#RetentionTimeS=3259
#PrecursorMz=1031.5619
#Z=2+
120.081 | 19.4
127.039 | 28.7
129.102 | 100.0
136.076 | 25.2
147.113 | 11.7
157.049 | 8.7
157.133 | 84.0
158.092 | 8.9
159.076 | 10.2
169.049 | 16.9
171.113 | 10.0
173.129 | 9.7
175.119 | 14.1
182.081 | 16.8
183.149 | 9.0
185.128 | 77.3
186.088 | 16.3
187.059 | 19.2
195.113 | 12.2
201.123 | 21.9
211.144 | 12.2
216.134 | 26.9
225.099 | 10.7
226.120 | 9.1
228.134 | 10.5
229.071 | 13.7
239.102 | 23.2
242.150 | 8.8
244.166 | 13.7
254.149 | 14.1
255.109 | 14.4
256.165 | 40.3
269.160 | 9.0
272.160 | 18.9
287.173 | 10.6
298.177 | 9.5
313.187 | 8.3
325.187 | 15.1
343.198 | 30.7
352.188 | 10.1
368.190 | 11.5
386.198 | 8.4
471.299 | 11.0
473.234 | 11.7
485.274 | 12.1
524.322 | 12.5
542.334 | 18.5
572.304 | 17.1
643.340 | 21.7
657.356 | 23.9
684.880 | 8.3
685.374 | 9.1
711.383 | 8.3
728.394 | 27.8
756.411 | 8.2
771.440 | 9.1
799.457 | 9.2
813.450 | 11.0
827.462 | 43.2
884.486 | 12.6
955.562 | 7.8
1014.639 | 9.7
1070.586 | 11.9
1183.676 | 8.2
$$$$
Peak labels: 182.081 -> y1 +Y, 239.102 -> y2 +G, 352.188 -> y3 +L, 185.128 -> b2 +AI, 256.165 -> b3 +A, 343.198 -> b4 +S, 471.299 -> b5 +K, 542.334 -> b6 +A, 657.356 -> b7 +D, 728.394 -> b8 +A, 827.462 -> b9 +V, 955.562 -> b10 +K, 1070.586 -> b11 +D, 1183.676 -> b12 +I, 684.880 -> b14(2+) +NA, 325.187 -> b4-18, 524.322 -> b6-18, 157.133 -> a2, 158.092 -> int NA-28, 159.076 -> int AS, 171.113 -> int AV, 173.129 -> int SL-28, 186.088 -> int NA, 201.123 -> int SL, 216.134 -> int SK, 228.134 -> int IN, 242.150 -> int ALG, 254.149 -> int IAS-18, 269.160 -> int ASK-18, 272.160 -> int IAS, 287.173 -> int ASK, 313.187 -> int AALG, 136.076 -> imm. Y
Candidate: AIASKADAVKDINASLAALGY - 99%
Monoisotopic mass: 2061.1106 Da
Precursor error: -0.7 ppm
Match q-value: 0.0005
Order not fixed by the main ion series: A1-I2, N13-A14, S15-A18

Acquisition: Protein digestion was performed with trypsin. Fragment spectra were generated by HCD and measured on Q Exactive.